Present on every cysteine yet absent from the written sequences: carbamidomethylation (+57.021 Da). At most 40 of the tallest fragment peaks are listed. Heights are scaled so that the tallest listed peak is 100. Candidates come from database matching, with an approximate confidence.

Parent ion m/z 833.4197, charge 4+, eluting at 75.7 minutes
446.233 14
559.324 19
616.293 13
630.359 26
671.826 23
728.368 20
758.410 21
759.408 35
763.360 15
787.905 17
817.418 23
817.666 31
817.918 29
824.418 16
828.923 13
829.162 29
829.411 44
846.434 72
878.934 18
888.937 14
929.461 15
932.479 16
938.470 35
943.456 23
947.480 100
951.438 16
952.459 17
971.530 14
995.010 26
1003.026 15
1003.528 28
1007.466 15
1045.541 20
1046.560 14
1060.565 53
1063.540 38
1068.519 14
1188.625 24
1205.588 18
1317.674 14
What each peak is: y4+ 446.233, y5+ 559.324, b6+ 616.293, y6+ 630.359, b12++ 671.826, b13++ 728.368, y7+ 759.408, b7+ 763.360, y14++ 787.905, parent-CH4SO++++ 817.418, parent-CH4SO++++ isotope 817.666, parent-CH4SO++++ 2nd isotope 817.918, y22+++ 824.418, parent-H2O++++ 828.923, parent-NH3++++ 829.162, y8-NH3+ 829.411, y8+ 846.434, b16++ 878.934, y16++ 888.937, y9-H2O+ 929.461, y17++ 938.470, b17++ 943.456, y9+ 947.480, y18++ 995.010, y10+ 1060.565, y19++ 1063.540, y11+ 1188.625, b11+ 1205.588, y12+ 1317.674
Assignment: KASVDDFPM(+15.99)VVHLVSDEKEQLTSEALEAAR (99%)
PTMs: oxidation on M9 | Calculated monoisotopic mass: 3329.6449 Da | Bonds covered: 18 of 29 | Species: Ectocarpus siliculosus | Observed mass: 3329.650 Da | Order not shown by the fragments: K1-D6, M9-V11, S15-D16, E27-R30

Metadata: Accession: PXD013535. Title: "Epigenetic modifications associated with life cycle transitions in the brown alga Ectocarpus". The material is from Ectocarpus siliculosus. The sample: strain: Ec32; material: histones from isolated nuclei; extract: acid-extracted histones, SDS-PAGE gel band, protease digest. Protease for the digest: trypsin. The fragmentation method was HCD, and the measurements were made on Q Exactive HF-X.